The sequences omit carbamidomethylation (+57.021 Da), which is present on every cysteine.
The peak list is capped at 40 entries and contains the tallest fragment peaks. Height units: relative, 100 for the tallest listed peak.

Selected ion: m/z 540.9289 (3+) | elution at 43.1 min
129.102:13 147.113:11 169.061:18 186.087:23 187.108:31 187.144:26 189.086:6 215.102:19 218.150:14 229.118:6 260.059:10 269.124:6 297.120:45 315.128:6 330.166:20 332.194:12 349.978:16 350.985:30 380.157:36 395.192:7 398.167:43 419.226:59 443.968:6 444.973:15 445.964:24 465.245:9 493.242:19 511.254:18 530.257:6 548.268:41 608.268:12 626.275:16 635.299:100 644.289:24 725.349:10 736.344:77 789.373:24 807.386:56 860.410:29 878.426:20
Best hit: EGQTIDVAATSESNAK
Reliability: near certain
PTMs: none; Error: +0.6 ppm; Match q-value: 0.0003; Precursor neutral mass: 1619.765 Da; Order not shown by the fragments: E1-Q3, T4-D6
What each peak is:
129.102 13 y1-H2O
147.113 11 y1
169.061 18 b2-H2O
186.087 23 internal GQ
187.108 31 internal DV-CO
187.144 26 unknown
189.086 6 internal TS
215.102 19 internal DV
218.150 14 y2
229.118 6 internal ID
260.059 10 unknown
269.124 6 unknown
297.120 45 b3-H2O
315.128 6 b3
330.166 20 internal TID
332.194 12 y3
349.978 16 unknown
350.985 30 unknown
380.157 36 unknown
395.192 7 y8-H2O²⁺
398.167 43 b4-H2O
419.226 59 y4
443.968 6 unknown
444.973 15 unknown
445.964 24 unknown
465.245 9 unknown
493.242 19 unknown
511.254 18 b5-H2O
530.257 6 y5-H2O
548.268 41 y5
608.268 12 unknown
626.275 16 b6-H2O
635.299 100 y6
644.289 24 b6
725.349 10 b7-H2O
736.344 77 y7
789.373 24 y8-H2O
807.386 56 y8
860.410 29 y9-H2O
878.426 20 y9

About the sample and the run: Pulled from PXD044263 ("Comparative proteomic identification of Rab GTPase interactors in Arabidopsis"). Taxon: Arabidopsis thaliana. The peptides come from proteins digested with trypsin. Acquisition was done on Q Exactive.